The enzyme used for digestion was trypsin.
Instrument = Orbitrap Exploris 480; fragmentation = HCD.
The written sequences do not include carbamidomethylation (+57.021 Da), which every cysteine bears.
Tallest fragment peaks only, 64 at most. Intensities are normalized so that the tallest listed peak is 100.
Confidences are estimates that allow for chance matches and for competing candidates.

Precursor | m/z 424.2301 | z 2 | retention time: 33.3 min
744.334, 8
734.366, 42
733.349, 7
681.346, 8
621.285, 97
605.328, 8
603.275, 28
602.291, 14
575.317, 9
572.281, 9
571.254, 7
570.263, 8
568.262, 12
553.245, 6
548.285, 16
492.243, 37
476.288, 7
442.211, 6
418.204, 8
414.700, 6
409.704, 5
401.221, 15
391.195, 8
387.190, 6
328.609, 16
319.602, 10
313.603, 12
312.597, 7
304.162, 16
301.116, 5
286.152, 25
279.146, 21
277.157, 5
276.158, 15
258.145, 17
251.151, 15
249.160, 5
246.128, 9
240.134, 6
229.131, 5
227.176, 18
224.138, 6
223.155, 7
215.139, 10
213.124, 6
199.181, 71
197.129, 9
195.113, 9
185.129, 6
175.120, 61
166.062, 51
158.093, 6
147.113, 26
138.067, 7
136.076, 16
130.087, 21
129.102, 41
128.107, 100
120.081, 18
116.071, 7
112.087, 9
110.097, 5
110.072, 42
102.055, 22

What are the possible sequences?
LLETTDR
Chance of being right: 0.98
Next best: nothing close

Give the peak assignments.
- 621.285: y5
- 199.181: a2
- 175.120: y1
- 734.366: y6
- 492.243: y4
- 603.275: y5-H2O
- 102.055: immonium E
- 227.176: b2
- 112.087: immonium R-NH3
- 391.195: y3
- 158.093: y1-NH3

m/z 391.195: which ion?
The annotation at m/z 391.195 is y3, which stands for the last 3 residues (TDR), charge 1+.

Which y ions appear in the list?
y1, y3, y4, y5 and y6.

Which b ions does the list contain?
b2.

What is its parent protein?
Importin N-terminal domain-containing protein (A0A8R2R6G2), residues 515 to 521; it is shared, with other genes numbering 1.